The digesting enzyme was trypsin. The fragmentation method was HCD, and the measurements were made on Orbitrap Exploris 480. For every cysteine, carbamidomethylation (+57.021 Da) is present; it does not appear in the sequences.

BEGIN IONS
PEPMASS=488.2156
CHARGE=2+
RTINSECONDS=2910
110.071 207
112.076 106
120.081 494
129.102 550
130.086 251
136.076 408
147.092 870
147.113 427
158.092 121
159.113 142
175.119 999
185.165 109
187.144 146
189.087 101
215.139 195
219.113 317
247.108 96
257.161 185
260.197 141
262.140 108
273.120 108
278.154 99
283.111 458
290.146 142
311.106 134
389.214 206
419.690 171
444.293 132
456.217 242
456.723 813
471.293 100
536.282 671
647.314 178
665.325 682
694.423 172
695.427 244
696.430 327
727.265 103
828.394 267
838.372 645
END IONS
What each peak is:
  175.119 y1
  290.146 y2
  389.214 y3
  536.282 y4
  665.325 y5
  828.394 y6
  311.106 b2
  158.092 y1-NH3
  273.120 y2-NH3
  647.314 y5-H2O
  247.108 b2-CH4SO
  283.111 a2
  456.217 precursor-CH4SO 2+
  120.081 imm F
  136.076 imm Y
Ranking:
- M(ox)YEFVDR (0.99)
Modifications: oxidation on M1
Mass error: -0.1 ppm
Share of listed intensity explained: 44%
Bond coverage: 6 of 6
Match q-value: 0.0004
Species: Dehalobacter restrictus